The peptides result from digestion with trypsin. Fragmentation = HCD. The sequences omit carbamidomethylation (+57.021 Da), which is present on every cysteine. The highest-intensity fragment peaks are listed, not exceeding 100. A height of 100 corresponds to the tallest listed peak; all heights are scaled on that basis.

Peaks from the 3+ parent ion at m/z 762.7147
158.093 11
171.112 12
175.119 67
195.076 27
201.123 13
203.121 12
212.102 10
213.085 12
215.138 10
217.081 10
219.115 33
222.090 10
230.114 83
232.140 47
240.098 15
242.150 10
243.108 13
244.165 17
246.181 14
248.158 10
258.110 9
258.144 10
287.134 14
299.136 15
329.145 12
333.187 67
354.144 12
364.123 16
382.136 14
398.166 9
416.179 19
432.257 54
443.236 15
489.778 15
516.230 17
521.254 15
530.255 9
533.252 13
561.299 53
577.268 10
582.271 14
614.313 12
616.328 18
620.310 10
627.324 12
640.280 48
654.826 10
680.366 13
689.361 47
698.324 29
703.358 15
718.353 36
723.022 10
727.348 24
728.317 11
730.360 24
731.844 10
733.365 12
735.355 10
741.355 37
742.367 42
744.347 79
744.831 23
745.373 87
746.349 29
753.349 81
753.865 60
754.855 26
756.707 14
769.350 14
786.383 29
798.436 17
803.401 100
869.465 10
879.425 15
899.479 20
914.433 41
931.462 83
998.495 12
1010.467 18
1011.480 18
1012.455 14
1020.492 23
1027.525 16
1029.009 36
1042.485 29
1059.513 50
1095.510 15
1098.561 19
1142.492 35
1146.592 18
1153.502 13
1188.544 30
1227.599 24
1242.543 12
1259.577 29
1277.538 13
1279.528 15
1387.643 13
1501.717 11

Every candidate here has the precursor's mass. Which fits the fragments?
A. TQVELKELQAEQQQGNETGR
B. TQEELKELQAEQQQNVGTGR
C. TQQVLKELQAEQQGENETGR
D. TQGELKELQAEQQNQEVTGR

D
The b and y ions that match come to 5 for A, 5 for B, 5 for C and 24 for D.

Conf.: very strong
Marked peaks: y(1)-17 158.093; y(1) 175.119; internal VT 201.123; b(2)-18 212.102; b(2)-17 213.085; b(2) 230.114; y(2) 232.140; internal EQ-18 240.098; internal LQ 242.150; internal QN 243.108; internal EQ 258.110; internal KE 258.144; b(3) 287.134; internal QAE 329.145; y(3) 333.187; b(4)-18 398.166; b(4) 416.179; y(4) 432.257; y(9)-18^2 521.254; y(9)^2 530.255; y(5) 561.299; b(11)^2 614.313; y(6) 689.361; b(13)-18^2 733.365; b(13)^2 742.367; prec-18^3 756.707; y(7)-17 786.383; y(7) 803.401; y(15)^2 879.425; b(8) 899.479; y(8)-17 914.433; y(8) 931.462; y(18)-17^2 1020.492; b(9) 1027.525; y(18)^2 1029.009; y(9)-17 1042.485; y(9) 1059.513; b(10) 1098.561; y(10) 1188.544; b(11) 1227.599; y(11) 1259.577; y(12) 1387.643